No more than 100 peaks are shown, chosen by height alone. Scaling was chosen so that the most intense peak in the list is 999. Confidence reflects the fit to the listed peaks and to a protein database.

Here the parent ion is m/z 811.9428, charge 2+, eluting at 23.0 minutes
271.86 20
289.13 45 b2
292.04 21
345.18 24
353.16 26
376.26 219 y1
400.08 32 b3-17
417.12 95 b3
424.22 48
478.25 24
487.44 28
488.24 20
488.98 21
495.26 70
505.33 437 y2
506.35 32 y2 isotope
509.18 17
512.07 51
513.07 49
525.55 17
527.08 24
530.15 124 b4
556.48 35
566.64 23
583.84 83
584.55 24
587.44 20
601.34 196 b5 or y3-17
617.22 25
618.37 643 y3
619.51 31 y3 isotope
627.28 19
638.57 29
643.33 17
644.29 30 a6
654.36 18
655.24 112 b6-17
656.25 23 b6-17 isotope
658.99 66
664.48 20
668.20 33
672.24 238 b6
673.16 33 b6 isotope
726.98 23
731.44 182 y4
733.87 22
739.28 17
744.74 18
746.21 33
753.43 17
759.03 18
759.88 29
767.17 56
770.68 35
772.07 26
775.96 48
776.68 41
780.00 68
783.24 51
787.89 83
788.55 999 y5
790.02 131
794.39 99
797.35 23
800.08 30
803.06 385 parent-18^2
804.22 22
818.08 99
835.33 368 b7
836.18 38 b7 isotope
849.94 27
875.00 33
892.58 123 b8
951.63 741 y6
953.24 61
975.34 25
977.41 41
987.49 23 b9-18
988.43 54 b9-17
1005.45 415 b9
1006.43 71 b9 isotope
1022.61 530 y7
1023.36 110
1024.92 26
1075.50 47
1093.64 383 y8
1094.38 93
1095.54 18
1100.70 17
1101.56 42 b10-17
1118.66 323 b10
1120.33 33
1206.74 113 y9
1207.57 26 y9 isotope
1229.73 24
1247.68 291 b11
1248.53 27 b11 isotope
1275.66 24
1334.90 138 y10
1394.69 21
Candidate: C(cam)QQLAAYGILEK(tmt)
Conf.: confident
PTMs: carbamidomethylation on C1 and a TMT 6/10/11-plex tag on K12
Molecular formula: C69[13C]4H120N17[15N]O21S
Theoretical neutral mass: 1621.8701 Da
Error: +0.6 ppm
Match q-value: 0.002
Protein: COP9 signalosome complex subunit 4 (COPS4, Q9BT78)
Species: Homo sapiens
Residues the ladder does not order: C1-Q2

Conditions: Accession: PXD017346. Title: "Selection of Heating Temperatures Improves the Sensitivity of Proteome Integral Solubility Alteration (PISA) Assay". Sample from Homo sapiens. The sample: material: cell line lysate. The proteins had been digested by trypsin. Instrument: Orbitrap Fusion (fragmentation by CID). Fragment tolerance: 0.5 m/z.